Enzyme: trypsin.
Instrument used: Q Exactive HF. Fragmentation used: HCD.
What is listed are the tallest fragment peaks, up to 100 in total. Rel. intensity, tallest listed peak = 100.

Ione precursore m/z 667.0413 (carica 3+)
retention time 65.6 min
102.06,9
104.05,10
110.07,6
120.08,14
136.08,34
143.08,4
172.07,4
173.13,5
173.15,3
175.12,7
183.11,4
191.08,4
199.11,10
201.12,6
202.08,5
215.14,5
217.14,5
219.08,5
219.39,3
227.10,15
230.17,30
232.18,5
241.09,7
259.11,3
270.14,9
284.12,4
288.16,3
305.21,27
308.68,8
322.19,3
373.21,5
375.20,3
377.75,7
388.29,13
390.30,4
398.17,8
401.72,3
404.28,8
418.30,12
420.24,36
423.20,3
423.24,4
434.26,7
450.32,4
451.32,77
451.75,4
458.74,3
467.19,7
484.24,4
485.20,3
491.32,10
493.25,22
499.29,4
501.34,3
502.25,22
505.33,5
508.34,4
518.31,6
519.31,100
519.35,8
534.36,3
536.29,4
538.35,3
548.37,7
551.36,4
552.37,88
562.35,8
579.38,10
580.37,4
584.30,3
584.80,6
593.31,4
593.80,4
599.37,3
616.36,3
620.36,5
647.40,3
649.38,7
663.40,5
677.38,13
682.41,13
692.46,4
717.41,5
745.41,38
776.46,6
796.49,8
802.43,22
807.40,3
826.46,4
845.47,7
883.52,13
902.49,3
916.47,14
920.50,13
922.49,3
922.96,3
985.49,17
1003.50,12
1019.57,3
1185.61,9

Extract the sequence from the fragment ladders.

The precursor has m/z 667.0413 and charge 3+, which gives a neutral mass of 1998.102 Da.

With water plus a proton (19.018) as the starting point, the y ladder from the C-terminus reads:
y1 451.32: +432.30 = K(+304.21)
y2 552.37: +101.05 = T
y4 796.49: +244.12 = a gap (could be F + P, or L/I + M, in either order)
y5 883.52: +87.03 = S
Beyond the last y ion, up to the whole peptide (MH+): 1115.59 = a gap (residues unknown)

b ladder from the N-terminus, baseline proton = 1.007:
b1 420.24: +419.23 = D with the terminal +304.21
b2 519.31: +99.07 = V
b3 616.36: +97.05 = P
b4 745.41: +129.05 = E
b5 802.43: +57.02 = G
b6 916.47: +114.04 = N
b7 1003.50: +87.03 = S

Between the cleavages of b 1003.50 and y 883.52, by the precursor mass: 113.10 = L/I

Together the steps give (tmtpro)-DVPEGNSLS(244.12 Da)TK(tmtpro), with each open stretch written as its mass. Any L could be I.

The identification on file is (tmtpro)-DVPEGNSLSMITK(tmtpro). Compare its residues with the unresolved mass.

- MI: calculated 244.125, observed 244.12
The peptide's calculated mass is 1998.095 Da.

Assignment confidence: 99%
Assigned peaks: 102.06 (Imm-E), 104.05 (Imm-M), 172.07 (internal-GN), 173.13 (internal-SL-CO), 183.11 (internal-SL-H2O), 191.08 (internal-SM-CO), 199.11 (internal-PE-CO), 201.12 (internal-SL), 202.08 (internal-NS), 215.14 (internal-IT), 219.08 (internal-SM), 227.10 (internal-PE), 241.09 (internal-GNS-H2O), 259.11 (internal-GNS), 270.14 (internal-SLS-H2O), 284.12 (internal-PEG), 288.16 (internal-SLS), 305.21 (tag ion), 398.17 (internal-PEGN), 420.24 (b1), 451.32 (y1), 485.20 (internal-PEGNS), 491.32 (a2), 519.31 (b2), 534.36 (y2-H2O), 552.37 (y2), 616.36 (b3), 717.41 (a4), 745.41 (b4), 796.49 (y4), 802.43 (b5), 883.52 (y5), 916.47 (b6), 985.49 (b7-H2O), 1003.50 (b7), 1185.61 (b9-H2O)
Probable second peptide in the scan: (tmtpro)-SLDGVSGVASEIQK(tmtpro)/3 at m/z 666.72, with 505.33 (b2), 579.38 (y2), 620.36 (b3), 677.38 (b4), 692.46 (y3), 920.50 (b7), 1019.57 (b8)